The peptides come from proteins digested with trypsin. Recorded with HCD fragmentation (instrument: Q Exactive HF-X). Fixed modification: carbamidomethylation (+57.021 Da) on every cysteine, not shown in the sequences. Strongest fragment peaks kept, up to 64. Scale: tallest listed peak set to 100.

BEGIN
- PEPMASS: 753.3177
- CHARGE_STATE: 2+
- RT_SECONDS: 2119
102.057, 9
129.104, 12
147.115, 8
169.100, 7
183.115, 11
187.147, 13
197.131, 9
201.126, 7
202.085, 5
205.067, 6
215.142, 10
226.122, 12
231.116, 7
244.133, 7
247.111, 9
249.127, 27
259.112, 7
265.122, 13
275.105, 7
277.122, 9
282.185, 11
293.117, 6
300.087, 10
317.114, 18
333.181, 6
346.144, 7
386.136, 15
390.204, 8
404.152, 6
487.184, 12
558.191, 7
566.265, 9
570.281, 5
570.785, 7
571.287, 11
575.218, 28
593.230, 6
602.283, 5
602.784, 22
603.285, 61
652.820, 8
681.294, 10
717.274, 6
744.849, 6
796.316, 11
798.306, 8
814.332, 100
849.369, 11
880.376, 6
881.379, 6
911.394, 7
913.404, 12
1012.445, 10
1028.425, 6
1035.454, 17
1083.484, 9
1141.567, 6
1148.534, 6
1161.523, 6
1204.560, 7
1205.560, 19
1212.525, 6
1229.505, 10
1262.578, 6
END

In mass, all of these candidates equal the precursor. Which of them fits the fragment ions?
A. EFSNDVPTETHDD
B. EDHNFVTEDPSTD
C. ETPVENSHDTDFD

A, that is, EFSNDVPTETHDD.

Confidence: 0.99
Annotated peaks: {"386.136": "y(3) +HDD", "487.184": "y(4) +T", "717.274": "y(6) +TE", "814.332": "y(7) +P", "913.404": "y(8) +V", "1028.425": "y(9) +D", "1229.505": "y(11) +SN", "277.122": "b(2) +EF", "593.230": "b(5) +SND", "796.316": "y(7)-H2O", "259.112": "b(2)-H2O", "346.144": "b(3)-H2O", "575.218": "b(5)-H2O", "102.057": "a(1)", "249.127": "a(2)", "317.114": "internal SND", "566.265": "internal PTETH", "681.294": "internal PTETHD"}